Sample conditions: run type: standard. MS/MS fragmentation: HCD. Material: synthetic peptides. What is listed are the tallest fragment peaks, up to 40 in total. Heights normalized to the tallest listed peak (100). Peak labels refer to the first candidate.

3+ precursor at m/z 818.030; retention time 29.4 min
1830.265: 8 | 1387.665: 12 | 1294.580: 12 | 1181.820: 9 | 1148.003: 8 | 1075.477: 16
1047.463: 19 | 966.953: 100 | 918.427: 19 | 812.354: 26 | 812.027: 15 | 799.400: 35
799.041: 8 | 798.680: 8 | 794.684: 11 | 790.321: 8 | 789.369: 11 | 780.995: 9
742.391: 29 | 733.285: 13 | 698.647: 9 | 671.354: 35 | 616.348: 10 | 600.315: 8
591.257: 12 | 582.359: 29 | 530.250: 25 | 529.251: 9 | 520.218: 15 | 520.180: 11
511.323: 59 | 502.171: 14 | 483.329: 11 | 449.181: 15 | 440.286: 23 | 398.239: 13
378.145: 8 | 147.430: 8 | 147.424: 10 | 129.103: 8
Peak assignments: y1-H2O+ at 129.10, b6-H2O+ at 502.17, b6+ at 520.18, precursor-H2O+++ at 812.03, precursor-NH3+++ at 812.35, y16++ at 918.43, y17++ at 966.95, y19++ at 1075.48, y11+ at 1294.58
Suggested sequence: ASGSGC[Carbamidomethyl]PPGKC[Carbamidomethyl]VC[Carbamidomethyl]NSC[Carbamidomethyl]GLEIVDK (prob. 60%); something unlisted (prob. 40%)
Neutral mass: 2451.068 Da